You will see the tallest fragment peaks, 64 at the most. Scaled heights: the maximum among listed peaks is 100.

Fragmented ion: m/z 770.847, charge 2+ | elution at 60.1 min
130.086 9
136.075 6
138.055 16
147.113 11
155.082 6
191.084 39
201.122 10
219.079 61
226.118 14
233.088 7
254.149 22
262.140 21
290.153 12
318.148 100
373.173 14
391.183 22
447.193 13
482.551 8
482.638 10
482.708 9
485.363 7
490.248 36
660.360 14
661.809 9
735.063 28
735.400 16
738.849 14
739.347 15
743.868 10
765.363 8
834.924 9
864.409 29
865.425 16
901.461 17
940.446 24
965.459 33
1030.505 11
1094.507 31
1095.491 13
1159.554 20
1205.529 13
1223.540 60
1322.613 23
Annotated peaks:
mz,ion
147.113,y(1)+ +K
262.140,y(2)+ +D
391.183,y(3)+ +E
490.248,y(4)+ +V
660.360,y(6)+ +GI
864.409,y(8)+ +GM(ox)
965.459,y(9)+ +T
1094.507,y(10)+ +E
1223.540,y(11)+ +E
1322.613,y(12)+ +V
661.809,y(12)++
219.079,b(2)+ +M(ox)A
318.148,b(3)+ +V
447.193,b(4)+ +E
130.086,y(1)-NH3+
373.173,y(3)-H2O+
901.461,y(9)-CH4SO+
1030.505,y(10)-CH4SO+
1159.554,y(11)-CH4SO+
1205.529,y(11)-H2O+
155.082,b(2)-CH4SO+
254.149,b(3)-CH4SO+
191.084,a(2)+
290.153,a(3)+
738.849,prec-CH4SO++
739.347,prec-CH4SO++ isotope
Call: M(ox)AVEETGM(ox)GIVEDK
How sure: 99%
Modified residues: oxidation on M1 and oxidation on M8
Monoisotopic mass: 1539.6797 Da
Share of listed intensity explained: 76%
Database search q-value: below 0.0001
Protein: Aldehyde-alcohol dehydrogenase (adhE, A0ABV1D561)
Taxon: Enterocloster hominis

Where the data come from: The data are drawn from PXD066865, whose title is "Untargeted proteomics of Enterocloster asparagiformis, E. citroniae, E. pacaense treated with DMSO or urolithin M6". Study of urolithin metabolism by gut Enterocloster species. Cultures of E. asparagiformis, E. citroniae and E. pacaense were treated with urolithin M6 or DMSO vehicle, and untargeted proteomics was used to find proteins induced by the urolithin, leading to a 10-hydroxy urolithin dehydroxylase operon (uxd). Sample details: material: cell lysate; treatment: vehicle (DMSO); time: 4 h. For digestion, trypsin was used. Acquired on Orbitrap Fusion.